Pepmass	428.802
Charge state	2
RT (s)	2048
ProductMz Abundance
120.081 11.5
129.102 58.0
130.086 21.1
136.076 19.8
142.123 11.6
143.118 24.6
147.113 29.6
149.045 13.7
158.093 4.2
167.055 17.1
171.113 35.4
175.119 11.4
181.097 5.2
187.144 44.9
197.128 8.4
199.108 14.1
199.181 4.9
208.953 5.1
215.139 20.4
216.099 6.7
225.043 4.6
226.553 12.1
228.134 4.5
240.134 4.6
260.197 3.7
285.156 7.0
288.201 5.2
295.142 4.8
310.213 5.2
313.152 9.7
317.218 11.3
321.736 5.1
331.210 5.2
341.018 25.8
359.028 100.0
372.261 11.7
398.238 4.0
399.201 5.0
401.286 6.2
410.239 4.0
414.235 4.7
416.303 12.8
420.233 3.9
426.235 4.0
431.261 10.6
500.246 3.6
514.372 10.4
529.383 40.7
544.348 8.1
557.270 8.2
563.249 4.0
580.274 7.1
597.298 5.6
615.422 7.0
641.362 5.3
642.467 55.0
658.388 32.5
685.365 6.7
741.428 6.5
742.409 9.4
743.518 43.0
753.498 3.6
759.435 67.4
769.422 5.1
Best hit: ITIILRK
Match probability: 95%
PTMs: none
Elemental formula: C40H77N11O9
Theoretical neutral mass: 855.5906 Da
Matched intensity: 37%
From protein: Acetyl-CoA carboxylase, carboxyltransferase component (Subunits alpha and beta) (Ferpe_1626, H9UDU2)
Residues whose order the peaks leave open: L5-R6
Fragment ions: 147.113 y1, 416.303 y3, 529.383 y4, 642.467 y5, 321.736 y5(2+), 743.518 y6, 372.261 y6(2+), 215.139 b2, 129.102 y1-H2O, 130.086 y1-NH3, 197.128 b2-H2O, 310.213 b3-H2O, 187.144 a2

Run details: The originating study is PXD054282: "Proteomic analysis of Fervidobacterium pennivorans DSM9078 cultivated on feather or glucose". The sample originates from Fervidobacterium pennivorans DSM 9078. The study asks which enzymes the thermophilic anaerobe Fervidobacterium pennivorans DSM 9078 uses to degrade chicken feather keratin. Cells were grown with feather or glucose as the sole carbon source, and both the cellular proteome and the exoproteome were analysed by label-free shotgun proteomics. The digest was prepared with trypsin. The instrument was Orbitrap Exploris 480.